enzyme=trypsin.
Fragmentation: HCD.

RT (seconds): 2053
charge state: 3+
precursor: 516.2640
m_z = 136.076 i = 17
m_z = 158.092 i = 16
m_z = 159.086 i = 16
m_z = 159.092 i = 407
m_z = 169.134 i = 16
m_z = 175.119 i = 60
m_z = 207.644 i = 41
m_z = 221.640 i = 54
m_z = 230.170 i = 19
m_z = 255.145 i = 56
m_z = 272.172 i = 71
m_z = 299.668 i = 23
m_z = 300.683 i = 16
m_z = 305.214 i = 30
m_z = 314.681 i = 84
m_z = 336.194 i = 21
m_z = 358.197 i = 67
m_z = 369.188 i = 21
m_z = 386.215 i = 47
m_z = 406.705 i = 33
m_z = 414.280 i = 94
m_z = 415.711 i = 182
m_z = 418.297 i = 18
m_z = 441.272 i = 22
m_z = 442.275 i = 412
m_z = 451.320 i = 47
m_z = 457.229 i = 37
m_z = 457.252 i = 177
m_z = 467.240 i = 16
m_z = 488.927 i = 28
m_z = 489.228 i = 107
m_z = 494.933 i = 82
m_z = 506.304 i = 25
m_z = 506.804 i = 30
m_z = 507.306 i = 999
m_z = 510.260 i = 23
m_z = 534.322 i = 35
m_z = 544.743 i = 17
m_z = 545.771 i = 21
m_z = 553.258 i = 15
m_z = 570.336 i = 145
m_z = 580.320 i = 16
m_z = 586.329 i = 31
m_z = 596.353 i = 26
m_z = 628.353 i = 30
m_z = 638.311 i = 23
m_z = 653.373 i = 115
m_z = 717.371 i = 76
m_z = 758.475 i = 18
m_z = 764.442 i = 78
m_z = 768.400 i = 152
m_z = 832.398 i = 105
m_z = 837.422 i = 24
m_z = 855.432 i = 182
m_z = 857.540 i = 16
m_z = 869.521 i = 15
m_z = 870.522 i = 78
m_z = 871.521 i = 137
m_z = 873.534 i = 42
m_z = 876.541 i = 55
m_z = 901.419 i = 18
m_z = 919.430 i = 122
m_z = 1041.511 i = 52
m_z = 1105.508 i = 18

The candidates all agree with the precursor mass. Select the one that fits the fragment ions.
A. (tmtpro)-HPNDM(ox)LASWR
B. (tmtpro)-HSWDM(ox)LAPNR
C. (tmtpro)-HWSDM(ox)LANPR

The answer is (tmtpro)-HWSDM(ox)LANPR, option C. Totals of matched b and y ions: 7 for A, 14 for B and 19 for C.

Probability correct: 99%
Peak identities:
b1: 442.28
W immonium: 159.09
b4^2: 415.71
y8-CH4SO: 855.43
y4: 457.25
y7-CH4SO: 768.40
y5: 570.34
y8: 919.43
y6-CH4SO: 653.37
b5^2: 489.23
y7: 832.40
a1: 414.28
b2^2: 314.68
precursor-CH4SO^3: 494.93
y6: 717.37
y2: 272.17
b3^2: 358.20
y1: 175.12
y2-NH3: 255.15
b1^2: 221.64
y9-CH4SO: 1041.51
y3: 386.22
b4-H2O^2: 406.71
b2: 628.35
tag ion: 305.21
precursor-H2O^3: 510.26
b8^2: 638.31
y3-NH3: 369.19
b6^2: 545.77
y9: 1105.51
y8-H2O: 901.42
y9-NH3^2: 544.74
y1-NH3: 158.09
y9^2: 553.26